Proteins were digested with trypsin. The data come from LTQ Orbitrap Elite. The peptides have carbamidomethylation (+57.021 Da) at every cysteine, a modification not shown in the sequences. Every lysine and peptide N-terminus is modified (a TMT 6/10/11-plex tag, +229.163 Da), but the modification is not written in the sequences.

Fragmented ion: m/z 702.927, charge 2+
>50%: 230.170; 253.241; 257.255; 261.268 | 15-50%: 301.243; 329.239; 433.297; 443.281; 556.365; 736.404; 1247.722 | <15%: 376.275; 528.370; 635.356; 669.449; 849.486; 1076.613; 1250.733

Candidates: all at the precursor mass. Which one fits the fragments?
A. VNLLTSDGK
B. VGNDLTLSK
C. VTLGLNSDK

VNLLTSDGK, choice A. Matched ions (b and y): 10 for A, 3 for B and 3 for C.

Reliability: 90%
Could also be: VNILTSDGK [5%]
Fragment matches (first sequence): 376.28 (y1); 433.30 (y2); 635.36 (y4); 736.40 (y5); 849.49 (y6); 1076.61 (y8); 329.24 (b1); 443.28 (b2); 556.37 (b3); 669.45 (b4); 301.24 (a1); 528.37 (a3); 230.17 (tag ion)